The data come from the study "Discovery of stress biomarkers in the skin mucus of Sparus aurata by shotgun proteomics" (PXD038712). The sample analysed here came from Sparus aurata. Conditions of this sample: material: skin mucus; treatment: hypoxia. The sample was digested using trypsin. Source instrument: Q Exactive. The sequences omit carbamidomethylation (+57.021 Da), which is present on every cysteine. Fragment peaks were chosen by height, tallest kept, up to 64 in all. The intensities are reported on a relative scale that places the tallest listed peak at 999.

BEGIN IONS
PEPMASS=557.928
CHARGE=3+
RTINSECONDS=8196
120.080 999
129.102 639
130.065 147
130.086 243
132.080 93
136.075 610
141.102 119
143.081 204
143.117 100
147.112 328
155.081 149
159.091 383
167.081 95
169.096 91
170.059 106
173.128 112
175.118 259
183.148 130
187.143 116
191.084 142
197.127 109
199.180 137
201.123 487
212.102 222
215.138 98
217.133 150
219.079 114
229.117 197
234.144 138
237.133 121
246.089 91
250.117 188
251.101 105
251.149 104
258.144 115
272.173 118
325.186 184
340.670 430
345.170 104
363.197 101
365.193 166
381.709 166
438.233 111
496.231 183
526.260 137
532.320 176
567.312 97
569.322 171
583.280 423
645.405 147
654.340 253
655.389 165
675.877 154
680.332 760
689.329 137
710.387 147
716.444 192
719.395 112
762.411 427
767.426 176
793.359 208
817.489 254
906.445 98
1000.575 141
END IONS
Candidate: SMMNPFAMPNLYQK, highly likely
Theoretical neutral mass: 1670.7619 Da
From protein: Stress-induced-phosphoprotein 1 (STIP1, A0A671U2K8)
Location: 151-164
Precursor neutral mass: 1670.762 Da
Order taken from the database: S1-M2, M3-M8, P9-L11, Y12-Q13
Matched peaks:
120.08  imm(F)
129.10  y1-18
136.08  imm(Y)
762.41  y6
147.11  y1
130.09  y1-17
325.19  int. PNL
381.71  y6^2
191.08  a2
258.14  y2-17
219.08  b2
438.23  y3
Further peaks fit a co-eluting peptide: NLHMPAEIISYVASK, 3+, precursor 558.29. Ions: y2 234.14, b3 365.19, b4 496.23, y5 567.31, y6 654.34, y7 767.43, b7 793.36, b8 906.45